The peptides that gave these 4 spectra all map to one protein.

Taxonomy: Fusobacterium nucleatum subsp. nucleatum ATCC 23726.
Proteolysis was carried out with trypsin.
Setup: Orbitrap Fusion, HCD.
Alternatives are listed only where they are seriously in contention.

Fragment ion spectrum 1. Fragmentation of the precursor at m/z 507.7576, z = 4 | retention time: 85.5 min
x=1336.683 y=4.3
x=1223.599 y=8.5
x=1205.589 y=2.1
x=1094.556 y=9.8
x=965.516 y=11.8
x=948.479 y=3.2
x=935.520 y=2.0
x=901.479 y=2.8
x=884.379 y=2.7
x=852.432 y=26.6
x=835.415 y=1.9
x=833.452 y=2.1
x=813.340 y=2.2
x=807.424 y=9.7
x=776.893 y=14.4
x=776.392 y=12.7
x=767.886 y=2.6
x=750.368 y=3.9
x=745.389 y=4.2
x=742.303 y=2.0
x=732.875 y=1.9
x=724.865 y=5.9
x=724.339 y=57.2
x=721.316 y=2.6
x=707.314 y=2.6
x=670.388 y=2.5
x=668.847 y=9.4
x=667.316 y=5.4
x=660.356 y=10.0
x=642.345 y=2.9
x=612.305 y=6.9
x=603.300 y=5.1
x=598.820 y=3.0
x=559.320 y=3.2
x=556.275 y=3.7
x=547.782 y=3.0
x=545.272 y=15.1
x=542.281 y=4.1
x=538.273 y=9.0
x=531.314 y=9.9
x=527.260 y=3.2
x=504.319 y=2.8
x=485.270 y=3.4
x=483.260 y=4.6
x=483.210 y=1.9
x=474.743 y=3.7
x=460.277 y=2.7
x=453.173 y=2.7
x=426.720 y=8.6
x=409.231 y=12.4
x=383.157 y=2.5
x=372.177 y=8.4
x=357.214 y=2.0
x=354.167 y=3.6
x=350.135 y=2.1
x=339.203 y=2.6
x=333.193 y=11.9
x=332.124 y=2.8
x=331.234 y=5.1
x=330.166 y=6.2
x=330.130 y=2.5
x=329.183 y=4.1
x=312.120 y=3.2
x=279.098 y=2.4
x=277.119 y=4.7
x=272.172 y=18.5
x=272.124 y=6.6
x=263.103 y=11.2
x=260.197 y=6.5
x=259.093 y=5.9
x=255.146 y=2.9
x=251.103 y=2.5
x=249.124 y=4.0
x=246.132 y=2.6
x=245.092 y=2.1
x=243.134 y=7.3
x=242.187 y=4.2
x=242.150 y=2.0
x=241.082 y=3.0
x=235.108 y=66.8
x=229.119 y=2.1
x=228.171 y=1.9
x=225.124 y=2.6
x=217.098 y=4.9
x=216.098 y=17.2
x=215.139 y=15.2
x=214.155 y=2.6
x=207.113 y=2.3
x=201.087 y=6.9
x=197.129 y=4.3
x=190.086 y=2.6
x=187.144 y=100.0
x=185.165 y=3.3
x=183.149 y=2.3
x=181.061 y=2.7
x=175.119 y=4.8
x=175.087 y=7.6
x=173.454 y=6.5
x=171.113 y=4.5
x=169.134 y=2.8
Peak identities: 175.119 (y1); 272.172 (y2); 409.231 (y3); 538.273 (y4); 667.316 (y5); 724.339 (y6); 852.432 (y7); 426.720 (y7++); 965.516 (y8); 483.260 (y8++); 1094.556 (y9); 547.782 (y9++); 1223.599 (y10); 612.305 (y10++); 1336.683 (y11); 668.847 (y11++); 732.875 (y12++); 776.392 (y13++); 215.139 (b2); 330.166 (b3); 255.146 (y2-NH3); 707.314 (y6-NH3); 1205.589 (y10-H2O); 603.300 (y10-H2O++); 767.886 (y13-NH3++); 197.129 (b2-H2O); 187.144 (a2); 207.113 (int FS-CO); 214.155 (int QL-CO); 216.098 (int SQ); 217.098 (int FS-H2O); 225.124 (int LE-H2O); 229.119 (int ID); 235.108 (int FS); 241.082 (int EE-H2O); 242.150 (int QL); 242.187 (int LK); 243.134 (int LE); 259.093 (int EE); 263.103 (int DF); 329.183 (int SQL); 332.124 (int DFS-H2O); 350.135 (int DFS); 354.167 (int LEE-H2O); 372.177 (int LEE); 453.173 (int GEEH); 776.893 (y13++ 13C)
Proposed peptide: TIDFSQLEELKGEEHPR (0.99)

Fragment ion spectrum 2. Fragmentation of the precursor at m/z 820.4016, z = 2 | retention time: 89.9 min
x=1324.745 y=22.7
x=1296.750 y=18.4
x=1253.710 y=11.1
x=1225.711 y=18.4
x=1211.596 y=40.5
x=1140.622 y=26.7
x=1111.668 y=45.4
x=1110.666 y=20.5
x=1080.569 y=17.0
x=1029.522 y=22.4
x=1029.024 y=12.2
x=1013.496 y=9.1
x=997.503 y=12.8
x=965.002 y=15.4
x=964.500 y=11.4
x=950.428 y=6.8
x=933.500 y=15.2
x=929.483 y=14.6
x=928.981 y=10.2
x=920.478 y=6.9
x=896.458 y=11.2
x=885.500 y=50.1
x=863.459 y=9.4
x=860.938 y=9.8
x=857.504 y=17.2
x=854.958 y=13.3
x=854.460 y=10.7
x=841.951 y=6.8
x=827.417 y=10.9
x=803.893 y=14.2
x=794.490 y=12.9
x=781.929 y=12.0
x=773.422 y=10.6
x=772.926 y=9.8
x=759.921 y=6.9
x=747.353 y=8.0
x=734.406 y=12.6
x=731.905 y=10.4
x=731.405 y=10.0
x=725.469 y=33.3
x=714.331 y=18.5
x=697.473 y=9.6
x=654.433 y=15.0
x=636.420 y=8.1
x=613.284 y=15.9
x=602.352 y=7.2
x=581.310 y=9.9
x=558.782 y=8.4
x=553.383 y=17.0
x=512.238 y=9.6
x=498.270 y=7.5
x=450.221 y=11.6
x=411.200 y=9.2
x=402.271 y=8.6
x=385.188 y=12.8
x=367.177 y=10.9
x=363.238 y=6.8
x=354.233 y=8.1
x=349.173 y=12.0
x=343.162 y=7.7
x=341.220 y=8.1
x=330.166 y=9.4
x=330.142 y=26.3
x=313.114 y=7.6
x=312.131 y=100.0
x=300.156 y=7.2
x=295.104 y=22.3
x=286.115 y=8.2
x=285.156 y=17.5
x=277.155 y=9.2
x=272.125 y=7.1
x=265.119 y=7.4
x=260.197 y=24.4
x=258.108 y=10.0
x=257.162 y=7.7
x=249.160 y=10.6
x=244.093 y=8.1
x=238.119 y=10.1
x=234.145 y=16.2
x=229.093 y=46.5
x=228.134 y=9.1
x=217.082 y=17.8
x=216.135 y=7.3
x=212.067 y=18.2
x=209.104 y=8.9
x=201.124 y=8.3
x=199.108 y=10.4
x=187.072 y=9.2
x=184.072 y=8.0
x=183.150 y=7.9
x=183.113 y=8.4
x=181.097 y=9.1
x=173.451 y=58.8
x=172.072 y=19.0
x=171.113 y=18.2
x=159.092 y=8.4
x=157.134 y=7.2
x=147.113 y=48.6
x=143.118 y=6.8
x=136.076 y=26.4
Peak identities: 147.113 (y1); 349.173 (y3); 450.221 (y4); 613.284 (y5); 714.331 (y6); 827.417 (y7); 1013.496 (y8); 1211.596 (y10); 229.093 (b2); 330.142 (b3); 212.067 (b2-NH3); 312.131 (b3-H2O); 313.114 (b3-NH3); 411.200 (b4-H2O); 367.177 (int PTW-H2O); 385.188 (int PTW); 498.270 (int PTWL); 136.076 (imm. Y); 159.092 (imm. W)
Proposed peptide: NNTVPTWLTYTSDK (0.98)
Apparently also in the isolation window: RILAVTAC(cam)PTGIAHTYMAEAALK [z=3] - 260.197 (y2); 402.271 (y4); 553.383 (b5); 602.352 (y6); 654.433 (b6); 725.469 (b7); 885.500 (b8); 896.458 (y8); 997.503 (y9); 1140.622 (b11); 1253.710 (b12); 1324.745 (b13)

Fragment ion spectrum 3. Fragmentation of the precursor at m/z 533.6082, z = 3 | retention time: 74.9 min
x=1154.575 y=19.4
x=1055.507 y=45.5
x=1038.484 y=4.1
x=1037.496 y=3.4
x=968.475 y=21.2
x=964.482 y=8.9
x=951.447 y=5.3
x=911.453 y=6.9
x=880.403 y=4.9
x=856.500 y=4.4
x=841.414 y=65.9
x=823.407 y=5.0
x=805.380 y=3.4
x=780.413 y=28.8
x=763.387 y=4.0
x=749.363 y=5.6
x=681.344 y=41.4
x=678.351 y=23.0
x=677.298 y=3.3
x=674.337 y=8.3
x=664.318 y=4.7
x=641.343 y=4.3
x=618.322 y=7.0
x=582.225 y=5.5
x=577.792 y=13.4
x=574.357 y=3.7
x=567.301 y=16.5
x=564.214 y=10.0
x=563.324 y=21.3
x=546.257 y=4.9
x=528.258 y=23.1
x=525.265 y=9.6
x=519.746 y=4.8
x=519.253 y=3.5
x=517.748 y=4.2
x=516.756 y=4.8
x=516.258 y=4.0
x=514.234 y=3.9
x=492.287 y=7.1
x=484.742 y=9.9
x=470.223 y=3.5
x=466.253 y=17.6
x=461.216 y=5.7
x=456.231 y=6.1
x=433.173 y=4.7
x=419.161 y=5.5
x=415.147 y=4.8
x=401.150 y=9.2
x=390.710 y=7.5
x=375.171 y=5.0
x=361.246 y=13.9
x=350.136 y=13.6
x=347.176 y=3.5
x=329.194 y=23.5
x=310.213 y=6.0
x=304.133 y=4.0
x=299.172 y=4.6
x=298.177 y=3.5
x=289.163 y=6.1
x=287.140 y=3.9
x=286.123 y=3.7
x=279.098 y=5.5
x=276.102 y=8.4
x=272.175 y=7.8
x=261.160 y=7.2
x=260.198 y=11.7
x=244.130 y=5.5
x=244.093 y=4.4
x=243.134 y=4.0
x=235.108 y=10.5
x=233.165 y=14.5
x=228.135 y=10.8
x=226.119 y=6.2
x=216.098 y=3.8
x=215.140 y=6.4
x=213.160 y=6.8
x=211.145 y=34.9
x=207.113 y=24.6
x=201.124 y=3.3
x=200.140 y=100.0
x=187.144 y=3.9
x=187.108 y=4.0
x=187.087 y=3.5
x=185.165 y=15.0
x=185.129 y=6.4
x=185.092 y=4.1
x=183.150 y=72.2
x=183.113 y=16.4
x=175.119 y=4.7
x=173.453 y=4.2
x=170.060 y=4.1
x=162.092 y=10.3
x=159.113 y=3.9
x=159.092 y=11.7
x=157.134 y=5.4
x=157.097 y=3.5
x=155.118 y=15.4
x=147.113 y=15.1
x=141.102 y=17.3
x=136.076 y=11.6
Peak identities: 175.119 (y1); 272.175 (y2); 329.194 (y3); 466.253 (y4); 567.301 (y5); 681.344 (y6); 780.413 (y7); 390.710 (y7++); 911.453 (y8); 456.231 (y8++); 968.475 (y9); 484.742 (y9++); 1055.507 (y10); 528.258 (y10++); 1154.575 (y11); 577.792 (y11++); 235.108 (b2); 763.387 (y7-NH3); 951.447 (y9-NH3); 1037.496 (y10-H2O); 1038.484 (y10-NH3); 519.253 (y10-H2O++); 519.746 (y10-NH3++); 207.113 (a2); 226.119 (int VSG-H2O); 244.130 (int VSG); 276.102 (int SGM); 298.177 (int SPI); 310.213 (int PIV); 375.171 (int VSGM)
Proposed peptide: FSPIVSGMVNTHGPR (0.99)

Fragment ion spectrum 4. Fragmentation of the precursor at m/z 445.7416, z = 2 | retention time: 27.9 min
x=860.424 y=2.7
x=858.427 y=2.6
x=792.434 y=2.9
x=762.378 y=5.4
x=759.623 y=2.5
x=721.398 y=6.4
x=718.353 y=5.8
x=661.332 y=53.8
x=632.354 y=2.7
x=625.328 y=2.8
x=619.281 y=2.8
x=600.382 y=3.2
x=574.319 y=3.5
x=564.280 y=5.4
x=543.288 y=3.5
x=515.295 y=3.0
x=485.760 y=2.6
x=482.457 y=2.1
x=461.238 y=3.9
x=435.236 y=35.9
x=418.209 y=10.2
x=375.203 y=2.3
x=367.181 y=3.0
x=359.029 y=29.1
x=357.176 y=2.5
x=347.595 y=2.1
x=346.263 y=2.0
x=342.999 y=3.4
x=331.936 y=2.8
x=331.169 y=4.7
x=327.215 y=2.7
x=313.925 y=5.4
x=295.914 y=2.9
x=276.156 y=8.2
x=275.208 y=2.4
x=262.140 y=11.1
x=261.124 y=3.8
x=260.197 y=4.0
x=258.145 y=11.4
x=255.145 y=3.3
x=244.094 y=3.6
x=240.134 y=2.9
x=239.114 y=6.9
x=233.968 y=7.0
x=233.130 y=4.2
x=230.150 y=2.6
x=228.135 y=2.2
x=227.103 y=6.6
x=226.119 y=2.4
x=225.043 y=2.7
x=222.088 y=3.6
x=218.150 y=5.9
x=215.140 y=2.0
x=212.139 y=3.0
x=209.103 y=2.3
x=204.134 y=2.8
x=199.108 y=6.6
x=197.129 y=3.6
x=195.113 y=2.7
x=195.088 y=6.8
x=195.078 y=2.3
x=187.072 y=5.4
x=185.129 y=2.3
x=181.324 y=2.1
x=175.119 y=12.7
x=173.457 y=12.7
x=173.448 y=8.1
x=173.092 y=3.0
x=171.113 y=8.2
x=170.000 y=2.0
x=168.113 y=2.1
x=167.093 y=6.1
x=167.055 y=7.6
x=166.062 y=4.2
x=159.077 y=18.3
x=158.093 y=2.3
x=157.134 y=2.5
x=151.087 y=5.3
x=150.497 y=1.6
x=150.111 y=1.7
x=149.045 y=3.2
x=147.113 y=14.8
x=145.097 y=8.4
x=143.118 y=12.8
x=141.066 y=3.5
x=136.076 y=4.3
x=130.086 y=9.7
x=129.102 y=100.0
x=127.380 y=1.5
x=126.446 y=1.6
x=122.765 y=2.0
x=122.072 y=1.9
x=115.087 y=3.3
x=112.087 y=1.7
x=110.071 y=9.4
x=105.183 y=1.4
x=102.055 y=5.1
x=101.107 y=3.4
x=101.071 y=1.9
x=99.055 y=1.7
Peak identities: 175.119 (y1); 435.236 (y3); 564.280 (y4); 661.332 (y5); 331.169 (y5++); 762.378 (y6); 230.150 (b2); 158.093 (y1-NH3); 418.209 (y3-NH3); 212.139 (b2-H2O); 101.107 (a1); 102.055 (imm. E); 112.087 (imm. R-NH3); 136.076 (imm. Y)
Proposed peptide: KTPEPYR (0.99)

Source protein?
tRNA uridine 5-carboxymethylaminomethyl modification enzyme MnmG 1 (mnmG1, Q8RHA1).

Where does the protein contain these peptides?
TIDFSQLEELKGEEHPR (217-233), NNTVPTWLTYTSDK (244-257), FSPIVSGMVNTHGPR (268-282), KTPEPYR (428-434).

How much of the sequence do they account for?
53/628 residues (8%).